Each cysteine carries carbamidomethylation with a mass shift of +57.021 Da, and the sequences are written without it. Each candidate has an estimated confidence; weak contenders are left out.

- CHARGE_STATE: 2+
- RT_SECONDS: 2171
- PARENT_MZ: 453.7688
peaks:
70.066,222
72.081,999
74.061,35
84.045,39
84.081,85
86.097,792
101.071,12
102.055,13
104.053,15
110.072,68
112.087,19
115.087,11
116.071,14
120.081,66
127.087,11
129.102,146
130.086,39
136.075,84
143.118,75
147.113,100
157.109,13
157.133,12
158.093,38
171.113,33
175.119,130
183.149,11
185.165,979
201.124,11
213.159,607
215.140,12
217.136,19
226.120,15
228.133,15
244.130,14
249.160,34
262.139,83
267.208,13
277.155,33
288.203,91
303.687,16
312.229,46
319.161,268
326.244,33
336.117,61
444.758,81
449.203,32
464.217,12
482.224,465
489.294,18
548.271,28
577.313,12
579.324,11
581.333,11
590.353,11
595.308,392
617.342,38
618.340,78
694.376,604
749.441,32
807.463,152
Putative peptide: VLVLYGDK
Probability correct: 99%
Mods: none
Calculated mass: 905.5222 Da
Mass error: +0.9 ppm
Explained intensity: 83%
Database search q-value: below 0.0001
Stretches of unproven order: none
Annotation:
immonium V: 72.08
immonium K-NH3: 84.08
immonium L/I: 86.10
y1-H2O: 129.10
y1-NH3: 130.09
immonium Y: 136.08
y1: 147.11
a2: 185.17
b2: 213.16
y2-H2O: 244.13
int. LY-CO: 249.16
y2: 262.14
int. LY: 277.16
b3: 312.23
y3: 319.16
int. LVL: 326.24
int. YGD: 336.12
p-H2O²⁺: 444.76
int. LYGD: 449.20
y4-H2O: 464.22
y4: 482.22
y5: 595.31
y6: 694.38
y7: 807.46

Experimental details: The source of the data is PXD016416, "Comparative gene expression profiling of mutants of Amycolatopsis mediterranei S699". The sample was taken from Amycolatopsis mediterranei S699. Experimental condition: material: cells. Proteolysis was carried out with trypsin. Data acquired on Q Exactive.